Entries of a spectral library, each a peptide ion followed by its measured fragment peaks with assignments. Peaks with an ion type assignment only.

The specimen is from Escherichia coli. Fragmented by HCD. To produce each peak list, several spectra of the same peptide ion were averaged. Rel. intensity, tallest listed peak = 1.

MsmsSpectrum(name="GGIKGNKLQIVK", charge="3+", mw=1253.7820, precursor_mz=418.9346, peakList={87.056: (0.079, "a2+"), 101.071: (0.067, "Imm-Q"), 115.050: (0.052, "b2+"), 129.102: (1.000, "y1-H2O+"), 130.086: (0.310, "y1-NH3+"), 147.113: (0.402, "y1+"), 246.181: (0.123, "y2+"), 359.266: (0.053, "y3+"), 375.735: (0.057, "b8-H2O++"), 384.740: (0.051, "b8++"), 428.262: (0.052, "internal KGNK"), 450.288: (0.083, "y8++"), 470.298: (0.073, "y4-NH3+"), 487.326: (0.084, "y4+"), 514.335: (0.120, "y9++"), 527.294: (0.057, "b6+"), 600.408: (0.079, "y5+"), 655.388: (0.060, "b7+")})
Confidence: 0.99

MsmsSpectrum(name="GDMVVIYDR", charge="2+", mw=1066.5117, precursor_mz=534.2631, peakList={86.097: (0.499, "Imm-L/I"), 104.053: (1.000, "Imm-M"), 136.076: (0.136, "Imm-Y"), 173.056: (0.059, "b2+"), 175.119: (0.483, "y1+"), 203.122: (0.163, "internal MV-CO"), 231.117: (0.073, "internal MV"), 273.120: (0.050, "y2-NH3+"), 276.102: (0.053, "a3+"), 286.086: (0.090, "b3-H2O+"), 304.096: (0.405, "b3+"), 375.170: (0.089, "a4+"), 403.165: (0.127, "b4+"), 436.183: (0.080, "y3-NH3+"), 453.210: (0.209, "y3+"), 566.294: (0.479, "y4+"), 665.363: (0.917, "y5+"), 764.432: (0.224, "y6+")})
Confidence: 0.99